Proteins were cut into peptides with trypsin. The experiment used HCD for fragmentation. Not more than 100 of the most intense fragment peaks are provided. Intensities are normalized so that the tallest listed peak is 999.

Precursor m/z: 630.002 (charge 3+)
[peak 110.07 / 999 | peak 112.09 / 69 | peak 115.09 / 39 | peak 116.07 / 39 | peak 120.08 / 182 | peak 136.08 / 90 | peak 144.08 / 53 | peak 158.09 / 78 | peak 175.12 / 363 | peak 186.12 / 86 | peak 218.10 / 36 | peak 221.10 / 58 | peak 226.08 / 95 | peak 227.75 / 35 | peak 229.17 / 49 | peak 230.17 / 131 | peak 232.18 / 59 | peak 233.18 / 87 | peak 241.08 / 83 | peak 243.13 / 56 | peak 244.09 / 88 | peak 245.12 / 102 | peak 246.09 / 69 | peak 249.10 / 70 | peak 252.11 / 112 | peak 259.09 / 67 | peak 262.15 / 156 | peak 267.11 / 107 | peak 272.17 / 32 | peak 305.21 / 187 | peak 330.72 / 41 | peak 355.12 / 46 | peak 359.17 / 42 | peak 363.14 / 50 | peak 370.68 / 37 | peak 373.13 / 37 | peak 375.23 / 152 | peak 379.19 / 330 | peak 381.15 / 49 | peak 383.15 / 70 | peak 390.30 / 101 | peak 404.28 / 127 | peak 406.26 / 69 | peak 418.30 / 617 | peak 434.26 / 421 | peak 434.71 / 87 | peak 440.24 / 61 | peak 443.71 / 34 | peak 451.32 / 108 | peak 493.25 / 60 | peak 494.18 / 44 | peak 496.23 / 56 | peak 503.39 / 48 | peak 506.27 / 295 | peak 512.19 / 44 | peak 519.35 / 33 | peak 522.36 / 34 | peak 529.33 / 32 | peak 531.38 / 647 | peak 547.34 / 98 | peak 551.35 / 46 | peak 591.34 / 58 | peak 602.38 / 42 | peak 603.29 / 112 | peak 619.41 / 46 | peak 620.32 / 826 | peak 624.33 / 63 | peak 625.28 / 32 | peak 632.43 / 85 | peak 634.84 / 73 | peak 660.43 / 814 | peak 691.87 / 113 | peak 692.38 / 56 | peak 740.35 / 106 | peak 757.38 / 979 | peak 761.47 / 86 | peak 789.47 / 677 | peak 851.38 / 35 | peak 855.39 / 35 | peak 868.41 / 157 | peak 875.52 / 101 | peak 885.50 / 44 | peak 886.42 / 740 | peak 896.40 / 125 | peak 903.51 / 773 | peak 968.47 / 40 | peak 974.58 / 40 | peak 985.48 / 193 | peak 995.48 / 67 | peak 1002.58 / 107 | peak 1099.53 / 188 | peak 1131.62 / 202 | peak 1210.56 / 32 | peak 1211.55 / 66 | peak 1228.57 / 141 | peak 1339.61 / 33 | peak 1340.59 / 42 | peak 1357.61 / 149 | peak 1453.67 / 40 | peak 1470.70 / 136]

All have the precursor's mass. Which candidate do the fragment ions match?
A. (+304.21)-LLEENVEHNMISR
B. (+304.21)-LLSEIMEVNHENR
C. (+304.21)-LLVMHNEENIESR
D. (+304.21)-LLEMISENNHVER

Candidate A: (+304.21)-LLEENVEHNMISR. The b and y ions that match come to 24 for A, 5 for B, 6 for C and 7 for D.

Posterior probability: 0.99
Annotated peaks:
mz,ion
175.12,y1
262.15,y2
375.23,y3
506.27,y4
620.32,y5
757.38,y6
379.19,y6(2+)
886.42,y7
443.71,y7(2+)
985.48,y8
493.25,y8(2+)
1099.53,y9
1228.57,y10
1357.61,y11
1470.70,y12
418.30,b1
531.38,b2
660.43,b3
789.47,b4
903.51,b5
1002.58,b6
1131.62,b7
634.84,b8(2+)
691.87,b9(2+)
158.09,y1-NH3
245.12,y2-NH3
603.29,y5-NH3
740.35,y6-NH3
370.68,y6-NH3(2+)
868.41,y7-H2O
434.71,y7-H2O(2+)
968.47,y8-NH3
1210.56,y10-H2O
1211.55,y10-NH3
1339.61,y11-H2O
1340.59,y11-NH3
1453.67,y12-NH3
885.50,b5-H2O
390.30,a1
503.39,a2
632.43,a3
761.47,a4
875.52,a5
974.58,a6
624.33,parent-NH3(3+)
218.10,internal NM-CO
226.08,internal EN-H2O
241.08,internal EE-H2O
243.13,internal LE
244.09,internal EN
246.09,internal NM
249.10,internal EH-H2O
252.11,internal HN
259.09,internal EE
267.11,internal EH
355.12,internal EEN-H2O
359.17,internal NMI
363.14,internal EHN-H2O
373.13,internal EEN
381.15,internal EHN
383.15,internal HNM
496.23,internal HNMI
512.19,internal EHNM
110.07,immonium H
112.09,immonium R-NH3
305.21,tag ion